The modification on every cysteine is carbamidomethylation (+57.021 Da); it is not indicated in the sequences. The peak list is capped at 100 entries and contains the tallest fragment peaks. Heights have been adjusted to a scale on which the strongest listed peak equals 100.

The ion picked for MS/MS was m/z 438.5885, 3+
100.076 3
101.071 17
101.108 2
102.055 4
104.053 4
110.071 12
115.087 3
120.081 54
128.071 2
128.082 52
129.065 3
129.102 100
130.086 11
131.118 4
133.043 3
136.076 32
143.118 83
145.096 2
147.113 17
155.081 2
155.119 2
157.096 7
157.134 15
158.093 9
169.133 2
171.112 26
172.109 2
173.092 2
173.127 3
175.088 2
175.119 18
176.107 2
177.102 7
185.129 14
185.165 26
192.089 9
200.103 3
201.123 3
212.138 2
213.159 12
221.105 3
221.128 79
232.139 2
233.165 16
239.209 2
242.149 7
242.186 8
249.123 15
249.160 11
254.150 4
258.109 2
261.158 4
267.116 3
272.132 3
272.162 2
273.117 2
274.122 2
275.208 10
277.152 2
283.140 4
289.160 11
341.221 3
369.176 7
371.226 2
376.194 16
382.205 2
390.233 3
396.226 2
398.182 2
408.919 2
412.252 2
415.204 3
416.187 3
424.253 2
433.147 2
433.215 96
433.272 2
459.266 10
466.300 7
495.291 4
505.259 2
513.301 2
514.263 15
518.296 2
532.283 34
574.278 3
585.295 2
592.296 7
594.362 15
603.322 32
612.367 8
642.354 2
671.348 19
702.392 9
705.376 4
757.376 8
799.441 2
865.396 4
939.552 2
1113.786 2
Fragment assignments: 433.22: y5, 532.28: y6, 603.32: y7, 185.17: a2, 175.12: y1, 101.07: imm Q, 376.19: y4, 594.36: b6-H2O, 213.16: b2, 289.16: y3, 158.09: y1-NH3, 702.39: y8, 612.37: b6, 495.29: b5-H2O, 254.15: int. ATV-H2O, 272.13: y3-NH3, 415.20: y5-H2O, 341.22: b3, 416.19: y5-NH3, 371.23: int. ATVV, 513.30: b5, 232.14: y2, 412.25: b4, 272.16: int. ATV
Putative IDs:
1. VLQATVVAVGSGGR (prob. 99%)
Modifications: none
Monoisotopic mass: 1312.7463 Da
Precursor error: -2.0 ppm
Matched intensity: 30%
Backbone bonds with an ion: 12 of 13
Order not fixed by the main ion series: V1-L2

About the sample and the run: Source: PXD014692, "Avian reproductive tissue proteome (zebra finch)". Organism: Taeniopygia guttata. Sample conditions: run type: fraction series; extract: RIPA buffer protein extract, SDS-PAGE in-gel tryptic digest. Enzyme used for proteolysis: trypsin. Spectra from Q Exactive, fragmentation method HCD.